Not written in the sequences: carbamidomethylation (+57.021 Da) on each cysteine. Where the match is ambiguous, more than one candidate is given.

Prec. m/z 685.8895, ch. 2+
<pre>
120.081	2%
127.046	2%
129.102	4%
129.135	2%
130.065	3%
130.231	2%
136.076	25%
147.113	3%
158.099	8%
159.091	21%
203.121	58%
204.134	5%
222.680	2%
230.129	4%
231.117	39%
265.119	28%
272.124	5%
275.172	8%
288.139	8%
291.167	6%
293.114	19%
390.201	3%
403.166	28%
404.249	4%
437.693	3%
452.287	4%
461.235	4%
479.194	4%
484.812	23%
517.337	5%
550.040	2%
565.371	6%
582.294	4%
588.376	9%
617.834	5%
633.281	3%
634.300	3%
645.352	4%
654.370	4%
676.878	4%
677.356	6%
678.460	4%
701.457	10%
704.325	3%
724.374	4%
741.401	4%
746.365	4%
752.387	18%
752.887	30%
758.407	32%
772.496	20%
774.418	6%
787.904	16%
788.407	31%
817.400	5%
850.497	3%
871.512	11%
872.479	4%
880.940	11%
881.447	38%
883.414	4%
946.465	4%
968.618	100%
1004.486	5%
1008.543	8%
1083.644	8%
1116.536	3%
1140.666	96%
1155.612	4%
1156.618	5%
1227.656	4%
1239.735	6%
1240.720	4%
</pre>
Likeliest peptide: MVGDPVAIALLSGK
Confidence: 0.99
Monoisotopic mass: 1369.7639 Da
Error: +0.4 ppm
Explained intensity: 50%
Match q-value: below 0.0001
Protein: Chaperone protein ClpB (clpB, A0A0D8FVV8)
Precursor neutral mass: 1369.764 Da
Order not fixed by the main ion series: P5-V6
Annotated peaks: 147.113 [y1], 204.134 [y2], 291.167 [y3], 404.249 [y4], 517.337 [y5], 588.376 [y6], 701.457 [y7], 772.496 [y8], 968.618 [y10], 484.812 [y10++], 1083.644 [y11], 1140.666 [y12], 1239.735 [y13], 231.117 [b2], 288.139 [b3], 403.166 [b4], 129.102 [y1-H2O], 203.121 [a2], 272.124 [VGD internal], 452.287 [PVAIA internal], 565.371 [PVAIAL internal]

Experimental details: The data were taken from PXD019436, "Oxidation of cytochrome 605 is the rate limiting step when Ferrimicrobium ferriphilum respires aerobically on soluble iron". Sample source (organism): Ferrimicrobium acidiphilum DSM 19497. The proteins were cleaved with trypsin. The fragmentation method was HCD, and the measurements were made on Orbitrap Fusion.